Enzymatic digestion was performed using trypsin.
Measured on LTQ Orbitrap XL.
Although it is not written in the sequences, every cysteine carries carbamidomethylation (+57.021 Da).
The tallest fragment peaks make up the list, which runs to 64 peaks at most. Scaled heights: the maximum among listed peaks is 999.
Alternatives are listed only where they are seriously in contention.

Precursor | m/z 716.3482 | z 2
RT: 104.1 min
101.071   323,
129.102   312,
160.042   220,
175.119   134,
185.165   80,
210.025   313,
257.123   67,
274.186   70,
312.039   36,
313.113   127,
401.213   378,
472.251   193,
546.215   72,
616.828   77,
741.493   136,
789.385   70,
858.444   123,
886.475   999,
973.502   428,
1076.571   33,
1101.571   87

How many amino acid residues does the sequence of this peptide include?
It contains 13 residues.

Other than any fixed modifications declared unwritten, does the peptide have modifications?
No reportable modification.

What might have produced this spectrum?
DSQQSPGFLAPER
Estimated probability: 99%
Next best: nothing close

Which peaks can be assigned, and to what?
175.119 is y1; 401.213 is y3; 472.251 is y4; 886.475 is y8; 973.502 is y9; 1101.571 is y10; 546.215 is b5; 313.113 is b3-18; 257.123 is internal QQ; 101.071 is immonium Q

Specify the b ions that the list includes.
b5.

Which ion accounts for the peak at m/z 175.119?
m/z 175.119 is y1: the last residue (R), charge 1+.

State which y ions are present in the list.
y1, y3, y4, y8, y9 and y10.